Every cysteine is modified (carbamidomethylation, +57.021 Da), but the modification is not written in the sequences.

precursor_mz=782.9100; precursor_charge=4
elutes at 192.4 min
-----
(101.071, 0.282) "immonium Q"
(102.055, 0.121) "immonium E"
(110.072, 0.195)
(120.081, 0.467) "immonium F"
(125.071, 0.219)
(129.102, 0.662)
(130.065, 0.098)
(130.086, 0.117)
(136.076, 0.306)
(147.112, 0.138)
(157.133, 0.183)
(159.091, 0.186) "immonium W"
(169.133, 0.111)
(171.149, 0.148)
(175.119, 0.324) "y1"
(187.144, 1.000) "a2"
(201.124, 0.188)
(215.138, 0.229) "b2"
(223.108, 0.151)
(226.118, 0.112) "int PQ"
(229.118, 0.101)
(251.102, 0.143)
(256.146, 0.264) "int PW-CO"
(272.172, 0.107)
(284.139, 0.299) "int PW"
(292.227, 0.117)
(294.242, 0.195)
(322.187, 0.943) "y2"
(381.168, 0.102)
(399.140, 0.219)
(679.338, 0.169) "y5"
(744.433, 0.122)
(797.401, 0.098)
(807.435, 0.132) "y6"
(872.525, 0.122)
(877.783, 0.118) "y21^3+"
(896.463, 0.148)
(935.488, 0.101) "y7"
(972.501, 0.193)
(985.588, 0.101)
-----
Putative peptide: TIPWLEDRVPQKTIQEMQQKLEDFR (good)
Chemical formula: C139H222N38O42S
Monoisotopic mass: 3127.6125 Da
Precursor mass error: -0.5 ppm
Share of listed intensity explained: 53%
Bond coverage: 7 of 24
Residues the ladder does not order: T1-I2, P3-W4, L5-Q18, L21-D23

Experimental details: Sample source (organism): Homo sapiens. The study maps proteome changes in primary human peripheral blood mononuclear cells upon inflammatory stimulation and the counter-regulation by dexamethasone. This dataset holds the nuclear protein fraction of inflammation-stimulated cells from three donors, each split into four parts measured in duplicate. Recorded for this sample: material: peripheral blood mononuclear cells; treatment: inflammatory stimulation; extract: nuclear proteins; method: Q Exactive LC-MS/MS. For digestion, trypsin was used. Fragmentation was done with HCD.